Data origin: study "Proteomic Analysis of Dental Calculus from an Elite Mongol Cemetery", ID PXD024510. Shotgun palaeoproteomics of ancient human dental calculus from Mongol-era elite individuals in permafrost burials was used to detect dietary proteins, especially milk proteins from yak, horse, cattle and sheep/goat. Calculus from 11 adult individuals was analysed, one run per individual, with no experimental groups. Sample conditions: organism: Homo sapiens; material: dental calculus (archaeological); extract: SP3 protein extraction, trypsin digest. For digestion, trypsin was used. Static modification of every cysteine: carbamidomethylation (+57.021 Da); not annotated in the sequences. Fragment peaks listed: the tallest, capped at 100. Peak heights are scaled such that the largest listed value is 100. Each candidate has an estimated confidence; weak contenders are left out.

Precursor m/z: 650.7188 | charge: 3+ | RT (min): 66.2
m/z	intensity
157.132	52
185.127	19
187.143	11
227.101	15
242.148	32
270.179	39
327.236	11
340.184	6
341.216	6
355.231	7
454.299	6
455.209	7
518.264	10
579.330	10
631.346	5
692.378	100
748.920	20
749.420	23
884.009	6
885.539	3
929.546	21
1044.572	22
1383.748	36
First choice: AIGLVIPELKGKLDGAAQ[Deamidated]R
P(correct): 75%
Neutral mass: 1949.135 Da
Peak labels: 692.378: y13²⁺, 157.132: a2, 270.179: internal-GLV, 1383.748: y13, 242.148: b3, 749.420: y14²⁺ isotope, 1044.572: y10, 748.920: y14²⁺, 185.127: b2, 227.101: internal-PE, 327.236: a4, 579.330: y11²⁺, 355.231: b4, 340.184: internal-IPE, 454.299: b5